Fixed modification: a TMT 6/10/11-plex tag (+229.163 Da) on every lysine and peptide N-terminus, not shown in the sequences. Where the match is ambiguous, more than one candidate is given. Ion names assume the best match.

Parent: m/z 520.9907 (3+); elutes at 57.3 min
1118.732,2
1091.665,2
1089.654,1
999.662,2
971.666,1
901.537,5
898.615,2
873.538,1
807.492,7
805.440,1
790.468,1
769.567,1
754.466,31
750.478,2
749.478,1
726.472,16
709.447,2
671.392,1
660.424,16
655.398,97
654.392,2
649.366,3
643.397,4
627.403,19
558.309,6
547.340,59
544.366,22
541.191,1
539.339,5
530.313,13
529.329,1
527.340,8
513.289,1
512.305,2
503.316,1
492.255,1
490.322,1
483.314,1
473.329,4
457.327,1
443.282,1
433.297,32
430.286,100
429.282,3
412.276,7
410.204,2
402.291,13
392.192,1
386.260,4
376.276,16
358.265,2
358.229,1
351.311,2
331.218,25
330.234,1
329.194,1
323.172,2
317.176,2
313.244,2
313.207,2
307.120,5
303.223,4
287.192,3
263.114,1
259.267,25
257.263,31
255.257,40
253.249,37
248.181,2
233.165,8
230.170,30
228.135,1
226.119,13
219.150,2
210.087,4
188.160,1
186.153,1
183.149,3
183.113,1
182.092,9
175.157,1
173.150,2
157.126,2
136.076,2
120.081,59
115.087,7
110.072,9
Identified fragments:
y1 +K 376.28
y2 +G 433.30
y3 +N 547.34
y4 +I 660.42
y5 +F 807.49
b1 +T 331.22
b2 +V 430.29
b3 +P 527.34
b4 +Q 655.40
b5 +V 754.47
b6 +F 901.54
y1-H2O 358.27
y3-H2O 529.33
y3-NH3 530.31
y4-NH3 643.40
y5-NH3 790.47
b2-H2O 412.28
a1 303.22
a2 402.29
a4 627.40
a5 726.47
a6 873.54
int PQ 226.12
int QV 228.14
imm(F) 120.08
cleaved tag 230.17
Match: TVPQVFINGK, 99%
Mods: only the fixed ones
Chemical formula: C67[13C]8H123N15[15N]2O18
Monoisotopic mass: 1559.9441 Da
Share of listed intensity explained: 67%
Bond coverage: 9 of 9
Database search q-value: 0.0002
Organism: Pisum sativum
Measured neutral mass: 1559.950 Da
Order not fixed by the main ion series: none

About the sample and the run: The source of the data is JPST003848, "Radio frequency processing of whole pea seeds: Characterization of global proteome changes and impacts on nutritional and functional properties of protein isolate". The sample was sourced from Lathyrus oleraceus subsp. oleraceus. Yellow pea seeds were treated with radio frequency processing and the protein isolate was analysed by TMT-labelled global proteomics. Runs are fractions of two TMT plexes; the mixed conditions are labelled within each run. Sample details: material: seed protein isolate. Proteolytic enzyme: trypsin. Instrument = Q Exactive.